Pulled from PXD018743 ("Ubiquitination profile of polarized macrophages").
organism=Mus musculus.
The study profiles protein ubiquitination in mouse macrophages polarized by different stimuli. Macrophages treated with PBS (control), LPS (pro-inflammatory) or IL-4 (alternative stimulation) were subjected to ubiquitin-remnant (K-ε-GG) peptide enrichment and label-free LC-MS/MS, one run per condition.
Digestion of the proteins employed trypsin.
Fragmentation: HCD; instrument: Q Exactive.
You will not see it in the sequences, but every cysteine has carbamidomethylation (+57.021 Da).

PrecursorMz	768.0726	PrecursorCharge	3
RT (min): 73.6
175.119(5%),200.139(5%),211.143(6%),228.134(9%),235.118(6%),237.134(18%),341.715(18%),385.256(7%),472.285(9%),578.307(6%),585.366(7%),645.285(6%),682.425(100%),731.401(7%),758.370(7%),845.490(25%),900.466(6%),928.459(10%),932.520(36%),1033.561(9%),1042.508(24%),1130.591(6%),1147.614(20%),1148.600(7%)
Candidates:
#1 VHNFM(+15.99)LGLNLNTSYPLSPLR (0.99)
Monoisotopic mass: 2301.1940 Da; Error: +0.9 ppm; Explained intensity: 91%; Bond coverage: 14 of 19; From protein: Cytosolic phospholipase A2 (Pla2g4a, P47713); Protein's organism: Mus musculus; Order not shown by the fragments: V1-H2, N3-M5, G7-L8, P18-L19
Annotated peaks:
mz,ion
175.119,y1
211.143,PL internal
228.134,y4-NH3^2+
237.134,b2
341.715,y6^2+
385.256,y3
472.285,y4
578.307,b10^2+
585.366,y5
645.285,b5
682.425,y6
758.370,b6
845.490,y7
928.459,b8
932.520,y8
1033.561,y9
1042.508,b9
1130.591,y10-NH3
1147.614,y10